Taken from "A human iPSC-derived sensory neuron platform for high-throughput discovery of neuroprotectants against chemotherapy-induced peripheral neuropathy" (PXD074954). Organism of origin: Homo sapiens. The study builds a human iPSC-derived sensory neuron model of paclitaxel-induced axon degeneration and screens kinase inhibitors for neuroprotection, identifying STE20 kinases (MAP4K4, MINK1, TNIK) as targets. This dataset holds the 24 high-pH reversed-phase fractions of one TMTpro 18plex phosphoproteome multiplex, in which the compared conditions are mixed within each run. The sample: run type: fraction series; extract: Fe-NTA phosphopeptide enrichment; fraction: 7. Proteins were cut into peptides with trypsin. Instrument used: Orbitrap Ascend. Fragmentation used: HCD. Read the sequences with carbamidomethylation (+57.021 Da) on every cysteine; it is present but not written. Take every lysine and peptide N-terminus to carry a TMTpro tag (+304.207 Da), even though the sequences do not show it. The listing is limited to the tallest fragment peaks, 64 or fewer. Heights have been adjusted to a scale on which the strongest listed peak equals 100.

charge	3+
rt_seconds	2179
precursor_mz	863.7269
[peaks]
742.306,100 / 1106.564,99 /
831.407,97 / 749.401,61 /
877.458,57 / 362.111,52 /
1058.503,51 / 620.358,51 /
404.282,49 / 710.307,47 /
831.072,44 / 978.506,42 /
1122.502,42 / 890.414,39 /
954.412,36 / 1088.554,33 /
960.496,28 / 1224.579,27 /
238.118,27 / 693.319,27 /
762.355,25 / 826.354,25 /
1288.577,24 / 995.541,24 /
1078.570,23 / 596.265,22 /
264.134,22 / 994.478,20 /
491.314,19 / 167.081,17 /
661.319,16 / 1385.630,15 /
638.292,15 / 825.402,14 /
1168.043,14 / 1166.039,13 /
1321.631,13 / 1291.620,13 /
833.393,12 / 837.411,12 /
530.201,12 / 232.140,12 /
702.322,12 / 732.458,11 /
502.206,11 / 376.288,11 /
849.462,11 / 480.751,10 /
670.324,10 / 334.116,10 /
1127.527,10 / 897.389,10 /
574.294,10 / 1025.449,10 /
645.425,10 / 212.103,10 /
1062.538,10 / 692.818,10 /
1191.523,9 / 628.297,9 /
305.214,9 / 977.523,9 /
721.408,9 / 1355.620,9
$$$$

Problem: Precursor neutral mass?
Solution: Result 2588.159 Da; calc: (m/z − 1.00728) × 3.

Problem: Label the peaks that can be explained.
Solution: 742.306: y_15++, 1106.564: b_7, 831.407: precursor-H3PO4+++ M+1, 749.401: b_4, 877.458: b_5, 362.111: int(PPS[+79.9663]), 1058.503: y_12-CH4SO, 620.358: b_3, 404.282: b_1, 710.307: y_15-CH4SO++, 831.072: precursor-H3PO4+++, 978.506: b_6, 1122.502: y_12, 890.414: y_10-CH4SO, 954.412: y_10, 1088.554: b_7-H2O, 960.496: b_6-H2O, 693.319: y_15-H3PO4++, 762.355: y_8-CH4SO, 826.354: y_8, 1288.577: y_14-H3PO4, 1078.570: a_7, 596.265: y_13-H3PO4++, 491.314: b_2, 1385.630: y_15-H3PO4, 638.292: y_6, 833.393: y_9-CH4SO, 530.201: int(PPS[+79.9663]PA), 232.140: y_2, 376.288: a_1, 849.462: a_5, 897.389: y_9, 574.294: y_6-CH4SO, 1025.449: y_11, 1191.523: y_13-H3PO4, 305.214: whole tag, 721.408: a_4

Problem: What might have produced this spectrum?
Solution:
1) VSEEQTQPPS[+79.9663]PAGAGMSTAM[+15.9949]GR | 95%